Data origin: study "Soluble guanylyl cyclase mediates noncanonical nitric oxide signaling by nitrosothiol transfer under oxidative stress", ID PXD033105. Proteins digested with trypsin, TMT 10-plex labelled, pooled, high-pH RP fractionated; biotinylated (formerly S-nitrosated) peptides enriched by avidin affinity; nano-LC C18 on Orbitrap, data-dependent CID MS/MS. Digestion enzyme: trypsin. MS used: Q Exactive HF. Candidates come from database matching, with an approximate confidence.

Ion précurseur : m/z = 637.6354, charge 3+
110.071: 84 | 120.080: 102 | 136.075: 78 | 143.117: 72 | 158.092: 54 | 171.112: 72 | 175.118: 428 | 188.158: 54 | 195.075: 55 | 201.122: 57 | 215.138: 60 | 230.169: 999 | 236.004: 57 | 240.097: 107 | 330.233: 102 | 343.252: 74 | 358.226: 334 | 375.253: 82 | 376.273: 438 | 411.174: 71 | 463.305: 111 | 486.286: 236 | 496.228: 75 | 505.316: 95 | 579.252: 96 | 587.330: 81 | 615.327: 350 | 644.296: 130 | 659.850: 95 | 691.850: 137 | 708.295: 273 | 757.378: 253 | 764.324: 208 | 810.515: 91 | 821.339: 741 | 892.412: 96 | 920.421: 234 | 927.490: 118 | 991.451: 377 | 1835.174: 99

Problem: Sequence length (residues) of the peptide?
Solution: Residues: 14.

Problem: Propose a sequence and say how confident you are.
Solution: [TMT6plex]-QQEC[Methylthio]GVAVLEQM[Oxidation]ER (confident, 99%)

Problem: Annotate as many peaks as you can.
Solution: cleaved tag 230.169, b5 821.339, y1 175.118, b7 991.451, b3 615.327, b1 358.226, y5 708.295, y6-CH4SO 757.378, b2 486.286, b6 920.421, b4 764.324, y5-CH4SO 644.296, y8-CH4SO 927.490, a1 330.233, a6 892.412, y4 579.252, a3 587.330, internal VA 171.112, internal VA-CO 143.117, y1-NH3 158.092

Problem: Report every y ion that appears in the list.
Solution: y1, y4 and y5.

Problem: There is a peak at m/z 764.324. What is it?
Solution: The peak at m/z 764.324 comes from b4, that is, the first 4 residues (QQEC), charge 1+.